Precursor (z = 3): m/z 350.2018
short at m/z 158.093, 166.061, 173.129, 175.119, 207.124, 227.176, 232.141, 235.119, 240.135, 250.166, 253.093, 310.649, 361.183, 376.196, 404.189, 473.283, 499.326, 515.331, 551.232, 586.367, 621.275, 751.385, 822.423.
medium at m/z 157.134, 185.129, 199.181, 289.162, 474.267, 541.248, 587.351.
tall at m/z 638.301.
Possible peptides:
  IIALPHDNR [very strong, 99%]
Intensity explained: 76%
Species: Mus musculus
Order taken from the database: none
Peak identities: y1 +R = 175.119; y2 +N = 289.162; y3 +D = 404.189; y4 +H = 541.248; y5 +P = 638.301; y6 +L = 751.385; y6^2 = 376.196; y7 +A = 822.423; b2 +II = 227.176; y1-NH3 = 158.093; y5-NH3 = 621.275; y5-H2O^2 = 310.649; a2 = 199.181; internal-IA-CO = 157.134; internal-IA = 185.129; internal-PH-CO = 207.124; internal-PH = 235.119; internal-HD = 253.093

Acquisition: The sample material stems from Mus musculus. Sample details: material: RNA pull-down eluate from differentiated neuronal cell lysate; extract: desthiobiotinylated RNA affinity purification. The digesting enzyme was trypsin. Instrument | Q Exactive HF. Fragment peaks have been charge-reduced to 1+ wherever their charge could be determined.